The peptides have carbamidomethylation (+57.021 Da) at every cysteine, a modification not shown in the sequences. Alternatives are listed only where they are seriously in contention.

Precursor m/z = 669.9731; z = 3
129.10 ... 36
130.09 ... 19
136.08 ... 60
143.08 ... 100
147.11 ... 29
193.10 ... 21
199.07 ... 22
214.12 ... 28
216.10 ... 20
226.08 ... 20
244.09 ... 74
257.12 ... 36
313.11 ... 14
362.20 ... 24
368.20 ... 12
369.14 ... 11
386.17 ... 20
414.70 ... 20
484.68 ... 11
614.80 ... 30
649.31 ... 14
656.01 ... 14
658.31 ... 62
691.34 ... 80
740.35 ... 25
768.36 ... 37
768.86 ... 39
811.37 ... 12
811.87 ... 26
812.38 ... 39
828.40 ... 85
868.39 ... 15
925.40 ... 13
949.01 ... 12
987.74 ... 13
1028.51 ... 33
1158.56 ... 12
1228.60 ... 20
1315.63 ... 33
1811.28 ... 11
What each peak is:
143.08	b1
828.40	y8
691.34	y7
244.09	int. NE
658.31	y13(2+)
136.08	immonium Y
768.86	y15(2+) 13C
812.38	y16(2+) 13C
768.36	y15(2+)
257.12	b2
129.10	y1-H2O
1028.51	y10
1315.63	y13
614.80	y12(2+)
147.11	y1
811.87	y16(2+)
362.20	y3
226.08	int. NE-H2O
216.10	int. SQ
386.17	b3
414.70	y8(2+)
1228.60	y12
130.09	y1-NH3
649.31	y13-H2O(2+)
811.37	y8-NH3
369.14	b3-NH3
Peptide matches: {"[+43.0058]-VNESGYSAESLHGSANSQK": "strong"}
Matched intensity: 81%
Backbone bonds with an ion: 11 of 18
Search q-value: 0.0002
Protein: Protein PRRC2C-like (LOC113493000, A0A7E5VE28)
Location: 968-986
Species: Trichoplusia ni
Measured neutral mass: 2006.897 Da
Order taken from the database: G5-Y6, A8-E9, S10-L11, G13-N16, S17-Q18

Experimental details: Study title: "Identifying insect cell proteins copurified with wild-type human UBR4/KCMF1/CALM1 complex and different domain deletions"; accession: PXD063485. The sample analysed here came from Trichoplusia ni. Sample conditions: strain: High Five cells; material: purified recombinant human UBR4/KCMF1/CALM1 complex with copurified insect proteins; extract: HisTrap affinity and size-exclusion purification. Digestion protease: trypsin. Which instrument and fragmentation? Orbitrap Exploris 480 and HCD.